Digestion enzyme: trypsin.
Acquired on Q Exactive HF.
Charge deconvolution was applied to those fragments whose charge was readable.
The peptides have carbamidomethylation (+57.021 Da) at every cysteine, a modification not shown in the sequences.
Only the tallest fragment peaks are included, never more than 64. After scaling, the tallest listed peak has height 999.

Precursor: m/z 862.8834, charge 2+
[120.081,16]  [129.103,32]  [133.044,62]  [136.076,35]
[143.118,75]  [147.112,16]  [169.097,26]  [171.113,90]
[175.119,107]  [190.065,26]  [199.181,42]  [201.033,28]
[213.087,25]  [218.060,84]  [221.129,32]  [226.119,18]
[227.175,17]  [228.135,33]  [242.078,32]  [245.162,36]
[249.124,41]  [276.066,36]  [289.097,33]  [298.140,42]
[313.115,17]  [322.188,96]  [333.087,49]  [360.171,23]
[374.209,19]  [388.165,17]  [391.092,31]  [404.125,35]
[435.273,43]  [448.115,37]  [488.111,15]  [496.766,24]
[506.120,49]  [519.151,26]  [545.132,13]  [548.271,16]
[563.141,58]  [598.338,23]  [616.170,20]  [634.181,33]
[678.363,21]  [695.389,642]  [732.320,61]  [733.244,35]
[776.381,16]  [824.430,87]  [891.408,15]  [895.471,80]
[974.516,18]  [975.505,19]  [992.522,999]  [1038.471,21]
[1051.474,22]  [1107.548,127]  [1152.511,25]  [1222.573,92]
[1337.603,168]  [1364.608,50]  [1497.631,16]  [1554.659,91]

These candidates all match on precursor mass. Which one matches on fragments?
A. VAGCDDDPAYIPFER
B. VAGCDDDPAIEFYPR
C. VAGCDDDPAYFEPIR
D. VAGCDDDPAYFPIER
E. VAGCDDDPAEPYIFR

E. Matched fragment ions of the b and y series: 14 for A, 14 for B, 14 for C, 14 for D and 18 for E.

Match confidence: confident, 99%
Assigned peaks: 175.119 = y1, 322.188 = y2, 435.273 = y3, 598.338 = y4, 695.389 = y5, 824.430 = y6, 895.471 = y7, 992.522 = y8, 496.766 = y8^2, 1107.548 = y9, 1222.573 = y10, 1337.603 = y11, 1497.631 = y12, 1554.659 = y13, 171.113 = b2, 228.135 = b3, 388.165 = b4, 733.244 = b7, 678.363 = y5-NH3, 974.516 = y8-H2O, 975.505 = y8-NH3, 143.118 = a2, 360.171 = a4, 169.097 = PA internal, 190.065 = GC-CO internal, 213.087 = DP internal, 218.060 = GC internal, 276.066 = CD internal, 289.097 = AGC internal, 298.140 = PAE internal, 333.087 = GCD internal, 374.209 = PYI internal, 391.092 = CDD internal, 404.125 = AGCD internal, 448.115 = GCDD internal, 506.120 = CDDD internal, 120.081 = imm F, 133.044 = imm C(cam), 136.076 = imm Y